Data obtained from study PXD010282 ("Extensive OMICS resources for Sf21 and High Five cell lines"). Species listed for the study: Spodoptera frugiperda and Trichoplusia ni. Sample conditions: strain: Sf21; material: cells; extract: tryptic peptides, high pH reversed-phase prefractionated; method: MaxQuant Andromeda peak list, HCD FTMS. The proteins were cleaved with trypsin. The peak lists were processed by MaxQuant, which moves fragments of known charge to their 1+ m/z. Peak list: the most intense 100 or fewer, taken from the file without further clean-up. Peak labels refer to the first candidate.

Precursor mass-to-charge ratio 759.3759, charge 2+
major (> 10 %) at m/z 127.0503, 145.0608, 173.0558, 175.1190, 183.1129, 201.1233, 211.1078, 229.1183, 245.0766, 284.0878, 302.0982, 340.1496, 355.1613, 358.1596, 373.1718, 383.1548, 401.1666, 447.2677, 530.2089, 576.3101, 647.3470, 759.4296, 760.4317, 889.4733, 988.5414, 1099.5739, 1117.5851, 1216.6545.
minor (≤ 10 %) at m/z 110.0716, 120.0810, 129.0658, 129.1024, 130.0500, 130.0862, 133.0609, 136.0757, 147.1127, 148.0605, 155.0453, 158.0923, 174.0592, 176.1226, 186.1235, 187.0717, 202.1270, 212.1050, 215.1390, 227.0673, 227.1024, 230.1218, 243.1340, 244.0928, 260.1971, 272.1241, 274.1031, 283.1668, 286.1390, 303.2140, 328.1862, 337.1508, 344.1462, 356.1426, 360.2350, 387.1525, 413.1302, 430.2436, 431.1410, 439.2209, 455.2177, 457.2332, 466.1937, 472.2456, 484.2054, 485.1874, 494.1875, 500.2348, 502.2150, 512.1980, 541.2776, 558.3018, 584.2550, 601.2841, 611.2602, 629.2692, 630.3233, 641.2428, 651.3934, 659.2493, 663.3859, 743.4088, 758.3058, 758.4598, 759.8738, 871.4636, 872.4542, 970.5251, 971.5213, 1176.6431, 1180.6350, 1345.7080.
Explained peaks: 889.47: y8+, 302.10: b3+, 1117.59: y10+, 988.54: y9+, 173.06: b2+, 647.35: y6+, 175.12: y1+, 229.12: internal EV, 447.27: y4+, 401.17: b4+, 1099.57: y10-H2O+, 576.31: y5+, 201.12: internal EV-CO, 530.21: b5+, 1216.65: y11+, 284.09: b3-H2O+, 373.17: a4+, 358.16: internal EVE, 383.15: b4-H2O+, 340.15: internal EVE-H2O, 145.06: a2+, 245.08: internal DE, 211.11: internal EV-H2O, 512.20: b5-H2O+, 871.46: y8-H2O+, 502.22: a5+, 360.24: y3+, 344.15: internal DEV, 872.45: y8-NH3+, 274.10: a3+, 186.12: internal GK, 430.24: y4-NH3+, 328.19: internal VEV, 174.06: b2+ isotope, 971.52: y9-NH3+, 230.12: internal EV isotope, 630.32: y6-NH3+, 743.41: y7-NH3+, 303.21: y2+, 1345.71: y12+, 215.14: internal EI-CO, 158.09: y1-NH3+, 176.12: y1+ isotope, 243.13: internal EI, 558.30: y5-H2O+, 970.53: y9-H2O+, 227.07: internal DE-H2O, 155.05: b2-H2O+, 202.13: internal EV-CO isotope
Proposed peptide: GDEVEVEIAESGKR 99%
Mods: none; Molecular formula: C62H104N18O26; Theoretical neutral mass: 1516.7369 Da; Precursor mass error: +0.2 ppm; Cleavages seen: 11 of 13; Observed mass: 1516.737 Da